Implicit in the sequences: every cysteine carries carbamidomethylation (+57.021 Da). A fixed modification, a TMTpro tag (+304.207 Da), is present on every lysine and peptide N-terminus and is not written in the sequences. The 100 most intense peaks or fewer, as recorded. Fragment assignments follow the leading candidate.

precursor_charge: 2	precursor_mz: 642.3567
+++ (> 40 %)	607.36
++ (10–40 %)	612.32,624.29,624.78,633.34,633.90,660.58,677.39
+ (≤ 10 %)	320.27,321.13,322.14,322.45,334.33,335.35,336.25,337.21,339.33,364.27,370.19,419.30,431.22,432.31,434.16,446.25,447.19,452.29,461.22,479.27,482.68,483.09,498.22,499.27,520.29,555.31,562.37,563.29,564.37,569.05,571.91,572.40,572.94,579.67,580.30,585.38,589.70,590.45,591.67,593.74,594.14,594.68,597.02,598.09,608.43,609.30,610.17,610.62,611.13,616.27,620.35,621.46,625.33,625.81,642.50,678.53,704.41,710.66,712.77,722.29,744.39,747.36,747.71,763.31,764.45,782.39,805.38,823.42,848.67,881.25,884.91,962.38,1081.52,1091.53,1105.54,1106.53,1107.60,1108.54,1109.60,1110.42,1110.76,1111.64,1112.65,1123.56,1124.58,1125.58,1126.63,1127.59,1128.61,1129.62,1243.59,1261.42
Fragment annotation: 555.31 (b7²⁺) | 607.36 (y5) | 608.43 (y5 M+1) | 633.34 (p-H2O²⁺) | 660.58 (b3-NH3) | 677.39 (b3) | 678.53 (b3 M+1) | 823.42 (y7) | 1109.60 (b7) | 1110.42 (b7 M+1)
Rank 1: RTDSPTFR, probability 85%
Precursor mass error: +2.7 ppm
Bond coverage: 3 of 7
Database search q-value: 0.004
Order not fixed by the main ion series: T2-D3, S4-F7

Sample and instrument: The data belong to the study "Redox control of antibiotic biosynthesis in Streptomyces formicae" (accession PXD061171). This one is from Streptomyces formicae. Conditions of this sample: material: whole-cell biomass; medium: SFM agar; time: 5 days growth. Digestion protease: trypsin. The instrument in this experiment was Orbitrap Eclipse; ions were fragmented by CID. The fragment scans are low resolution (about ±0.5 m/z).